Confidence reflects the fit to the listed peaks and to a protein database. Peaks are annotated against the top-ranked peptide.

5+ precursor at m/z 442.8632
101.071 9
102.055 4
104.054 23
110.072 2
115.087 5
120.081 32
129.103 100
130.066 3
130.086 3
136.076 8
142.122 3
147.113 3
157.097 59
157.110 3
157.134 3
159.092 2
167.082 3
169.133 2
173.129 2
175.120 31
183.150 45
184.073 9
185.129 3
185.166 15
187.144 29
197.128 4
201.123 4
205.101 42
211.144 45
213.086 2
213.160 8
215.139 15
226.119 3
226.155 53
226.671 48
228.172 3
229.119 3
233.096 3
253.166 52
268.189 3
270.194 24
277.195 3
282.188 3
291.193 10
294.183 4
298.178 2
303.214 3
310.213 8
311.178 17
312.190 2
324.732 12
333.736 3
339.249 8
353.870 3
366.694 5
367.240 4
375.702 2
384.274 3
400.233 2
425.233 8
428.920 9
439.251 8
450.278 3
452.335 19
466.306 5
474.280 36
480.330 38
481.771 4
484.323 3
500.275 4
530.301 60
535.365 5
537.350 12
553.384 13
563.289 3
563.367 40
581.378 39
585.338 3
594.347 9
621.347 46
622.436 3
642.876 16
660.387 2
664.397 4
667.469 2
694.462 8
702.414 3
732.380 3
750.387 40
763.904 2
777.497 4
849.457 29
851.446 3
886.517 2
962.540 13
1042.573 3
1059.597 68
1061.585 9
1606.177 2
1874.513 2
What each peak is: 175.12 [y1], 303.21 [y2], 474.28 [y4], 621.35 [y5], 311.18 [y5++], 750.39 [y6], 375.70 [y6++], 849.46 [y7], 425.23 [y7++], 962.54 [y8], 481.77 [y8++], 1059.60 [y9], 530.30 [y9++], 353.87 [y9+++], 594.35 [y10++], 642.88 [y11++], 428.92 [y11+++], 270.19 [b2], 480.33 [b4], 581.38 [b5], 291.19 [b5++], 694.46 [b6], 157.11 [y1-H2O], 400.23 [y3-NH3], 732.38 [y6-H2O], 366.69 [y6-H2O++], 1042.57 [y9-NH3], 585.34 [y10-H2O++], 253.17 [b2-NH3], 563.37 [b5-H2O], 282.19 [b5-H2O++], 777.50 [b7-H2O], 339.25 [a3], 452.34 [a4], 553.38 [a5], 183.15 [int PL-CO], 185.17 [int LV-CO], 187.14 [int LT-CO], 197.13 [int LT-H2O], 201.12 [int VE-CO], 205.10 [int TM-CO], 211.14 [int PL], 213.16 [int LV], 215.14 [int LT], 226.16 [int PK], 229.12 [int VE], 233.10 [int TM], 294.18 [int PLT-H2O], 310.21 [int PLV], 312.19 [int PLT], 535.37 [int PKPLV], 102.06 [immonium E], 104.05 [immonium M], 120.08 [immonium F]
Candidate sequences:
- LRPLTLTMPKPLVEFGNKR 0.99
PTMs: none; Chemical formula: C101H172N28O25S; Precursor error: +1.2 ppm; Bonds covered: 14 of 18; Source protein: Mannose-1-phosphate guanyltransferase (mpg-1, Q7RVR8); Location: 14-32; Organism: Neurospora crassa; Neutral mass: 2209.280 Da; Stretches of unproven order: L1-R2, P3-L4, T7-M8, G16-N17

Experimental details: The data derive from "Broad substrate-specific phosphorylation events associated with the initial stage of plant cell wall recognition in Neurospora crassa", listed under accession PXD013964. The sample originates from Neurospora crassa. Experimental condition: strain: FGSC 2489; genotype: wild type; medium: Vogel's salts, pre-grown on 2% sucrose; treatment: D-galacturonic acid + L-rhamnose; dose: 1 mM each; time: 2 minute. Enzyme used for proteolysis: trypsin. Acquired on Q Exactive.